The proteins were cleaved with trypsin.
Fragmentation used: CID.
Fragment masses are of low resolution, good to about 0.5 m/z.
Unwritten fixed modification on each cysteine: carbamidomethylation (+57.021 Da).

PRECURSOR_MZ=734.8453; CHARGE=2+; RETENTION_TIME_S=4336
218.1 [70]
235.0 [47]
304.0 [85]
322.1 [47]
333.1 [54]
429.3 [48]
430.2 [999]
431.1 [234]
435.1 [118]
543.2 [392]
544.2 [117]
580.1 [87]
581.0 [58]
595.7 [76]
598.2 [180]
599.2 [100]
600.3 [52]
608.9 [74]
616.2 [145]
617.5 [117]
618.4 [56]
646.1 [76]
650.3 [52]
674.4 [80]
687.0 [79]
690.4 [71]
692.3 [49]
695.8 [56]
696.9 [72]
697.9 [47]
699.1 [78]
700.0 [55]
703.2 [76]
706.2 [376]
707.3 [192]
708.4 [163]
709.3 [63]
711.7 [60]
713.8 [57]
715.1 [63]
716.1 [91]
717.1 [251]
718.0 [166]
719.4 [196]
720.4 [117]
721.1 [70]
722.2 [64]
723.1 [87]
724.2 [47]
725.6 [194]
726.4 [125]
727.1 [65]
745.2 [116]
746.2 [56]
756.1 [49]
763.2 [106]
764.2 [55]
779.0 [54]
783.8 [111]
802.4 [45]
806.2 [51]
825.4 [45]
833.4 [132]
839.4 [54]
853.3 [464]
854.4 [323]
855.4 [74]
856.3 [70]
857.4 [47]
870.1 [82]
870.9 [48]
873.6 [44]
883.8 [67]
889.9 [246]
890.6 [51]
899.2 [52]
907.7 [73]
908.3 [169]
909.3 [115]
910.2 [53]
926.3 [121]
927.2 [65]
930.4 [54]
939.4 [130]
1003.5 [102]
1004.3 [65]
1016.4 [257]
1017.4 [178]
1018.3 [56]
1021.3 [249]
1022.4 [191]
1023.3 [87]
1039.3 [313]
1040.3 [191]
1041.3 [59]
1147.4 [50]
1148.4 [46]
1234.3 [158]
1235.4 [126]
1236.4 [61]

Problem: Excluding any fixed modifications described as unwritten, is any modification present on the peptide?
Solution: No modifications to list.

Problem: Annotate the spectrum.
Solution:
218.1,y2
333.1,y3
430.2,y4
543.2,y5
706.2,y6
853.3,y7
1016.4,y8
1147.4,y9
1234.3,y10
235.0,b2
322.1,b3
616.2,b5
763.2,b6
926.3,b7
1039.3,b8
304.0,b3-H2O
435.1,b4-H2O
598.2,b5-H2O
745.2,b6-H2O
908.3,b7-H2O
1021.3,b8-H2O
725.6,prec-H2O 2+
431.1,y4 isotope
544.2,y5 isotope
707.3,y6 isotope
746.2,b6-H2O isotope
764.2,b6 isotope
854.4,y7 isotope
909.3,b7-H2O isotope
927.2,b7 isotope
1017.4,y8 isotope
1022.4,b8-H2O isotope
1040.3,b8 isotope
1148.4,y9 isotope
1235.4,y10 isotope

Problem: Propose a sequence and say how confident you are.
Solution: SFSMYFYLPDAK, confident